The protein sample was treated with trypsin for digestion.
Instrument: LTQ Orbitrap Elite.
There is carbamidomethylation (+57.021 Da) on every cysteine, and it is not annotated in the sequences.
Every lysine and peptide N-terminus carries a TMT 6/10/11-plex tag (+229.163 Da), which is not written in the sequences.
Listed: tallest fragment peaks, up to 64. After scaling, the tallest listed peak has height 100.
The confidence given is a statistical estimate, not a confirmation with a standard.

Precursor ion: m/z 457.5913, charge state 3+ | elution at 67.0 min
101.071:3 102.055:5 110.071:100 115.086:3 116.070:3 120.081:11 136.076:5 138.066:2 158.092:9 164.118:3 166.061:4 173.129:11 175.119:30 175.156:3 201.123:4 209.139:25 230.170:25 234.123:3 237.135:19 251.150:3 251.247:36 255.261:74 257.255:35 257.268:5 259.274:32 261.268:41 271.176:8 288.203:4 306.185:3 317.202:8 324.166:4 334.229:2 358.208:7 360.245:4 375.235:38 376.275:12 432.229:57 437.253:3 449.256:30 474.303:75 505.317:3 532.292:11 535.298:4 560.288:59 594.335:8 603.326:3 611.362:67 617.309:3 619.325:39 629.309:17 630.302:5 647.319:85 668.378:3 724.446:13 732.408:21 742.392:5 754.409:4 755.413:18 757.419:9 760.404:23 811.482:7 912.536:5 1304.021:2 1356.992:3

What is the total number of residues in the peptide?
Its length is 10 residues.

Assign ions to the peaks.
* 110.071 = Imm-H
* 647.319 = b4
* 474.303 = y4
* 611.362 = y5
* 560.288 = b3
* 432.229 = b2
* 619.325 = a4
* 375.235 = y3
* 175.119 = y1
* 209.139 = internal HV-CO
* 230.170 = cleaved tag
* 760.404 = b5
* 732.408 = a5
* 237.135 = internal HV
* 629.309 = b4-H2O
* 724.446 = y6
* 532.292 = a3
* 173.129 = internal SI-CO
* 158.092 = y1-NH3
* 317.202 = b1
* 594.335 = y5-NH3
* 271.176 = y2-NH3
* 811.482 = y7
* 358.208 = y3-NH3
* 742.392 = b5-H2O
* 324.166 = internal HVS
* 288.203 = y2
* 201.123 = internal SI
* 251.150 = internal IH
* 437.253 = internal SIHV
* 101.071 = Imm-Q
* 306.185 = y5++

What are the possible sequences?
1. SDQSIHVSLR: 99%

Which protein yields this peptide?
Uncharacterized protein (MGAL_10B011962, A0A8B6DBQ6), residues 35 to 44 (other genes whose proteins hold it: 1).

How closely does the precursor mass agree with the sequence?
Theory gives m/z 457.5912; the error is then +0.3 ppm.